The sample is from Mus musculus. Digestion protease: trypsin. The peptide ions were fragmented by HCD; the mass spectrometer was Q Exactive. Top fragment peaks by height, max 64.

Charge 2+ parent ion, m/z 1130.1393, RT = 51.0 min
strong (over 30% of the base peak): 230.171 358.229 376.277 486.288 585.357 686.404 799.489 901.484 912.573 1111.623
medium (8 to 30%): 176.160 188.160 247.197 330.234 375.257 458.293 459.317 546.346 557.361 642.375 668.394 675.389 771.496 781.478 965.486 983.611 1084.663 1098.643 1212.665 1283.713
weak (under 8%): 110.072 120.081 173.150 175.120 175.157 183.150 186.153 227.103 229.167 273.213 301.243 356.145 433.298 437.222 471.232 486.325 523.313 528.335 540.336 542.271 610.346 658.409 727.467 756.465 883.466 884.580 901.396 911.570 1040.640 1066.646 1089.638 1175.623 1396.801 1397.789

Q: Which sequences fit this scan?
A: {"[TMT6plex]-QQVTILATPLPEESM[Oxidation]K[TMT6plex]": 0.99}

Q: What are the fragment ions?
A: 227.103 [internal PE], 230.171 [intact tag], 330.234 [a1], 356.145 [internal PEE], 358.229 [b1], 376.277 [y1], 458.293 [a2], 459.317 [y2-CH4SO], 486.288 [b2], 523.313 [y2], 546.346 [y3-CH4SO], 557.361 [a3], 585.357 [b3], 610.346 [y3], 658.409 [a4], 668.394 [b4-H2O], 675.389 [y4-CH4SO], 686.404 [b4], 771.496 [a5], 781.478 [b5-H2O], 799.489 [b5], 884.580 [a6], 901.484 [y6-CH4SO], 912.573 [b6], 965.486 [y6], 983.611 [b7], 1066.646 [b8-H2O], 1084.663 [b8], 1111.623 [y8-CH4SO], 1175.623 [y8], 1212.665 [y9-CH4SO], 1283.713 [y10-CH4SO], 1396.801 [y11-CH4SO]